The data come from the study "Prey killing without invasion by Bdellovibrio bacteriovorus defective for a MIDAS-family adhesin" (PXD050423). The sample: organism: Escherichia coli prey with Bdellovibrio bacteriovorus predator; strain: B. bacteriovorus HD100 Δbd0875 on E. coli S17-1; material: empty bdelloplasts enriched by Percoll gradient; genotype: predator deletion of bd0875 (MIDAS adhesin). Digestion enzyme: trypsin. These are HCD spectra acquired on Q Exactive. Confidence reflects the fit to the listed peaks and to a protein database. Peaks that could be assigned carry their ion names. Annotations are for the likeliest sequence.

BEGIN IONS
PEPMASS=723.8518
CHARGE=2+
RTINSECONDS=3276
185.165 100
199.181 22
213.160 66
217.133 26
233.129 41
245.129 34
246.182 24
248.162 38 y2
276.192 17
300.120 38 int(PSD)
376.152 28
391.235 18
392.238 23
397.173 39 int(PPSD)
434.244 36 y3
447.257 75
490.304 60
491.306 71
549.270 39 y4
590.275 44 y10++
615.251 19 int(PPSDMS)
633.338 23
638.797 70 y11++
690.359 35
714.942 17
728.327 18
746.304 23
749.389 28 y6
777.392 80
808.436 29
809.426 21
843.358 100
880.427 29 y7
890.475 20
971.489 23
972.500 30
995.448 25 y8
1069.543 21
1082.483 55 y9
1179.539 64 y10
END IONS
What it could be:
* GIPPSDMSIDWTK (confidence 99%)
Elemental formula: C64H99N15O21S
Monoisotopic mass: 1445.6861 Da
Mass error: +2.1 ppm
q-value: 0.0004
Precursor neutral mass: 1445.689 Da
Order not shown by the fragments: G1-I2, S8-I9, T12-K13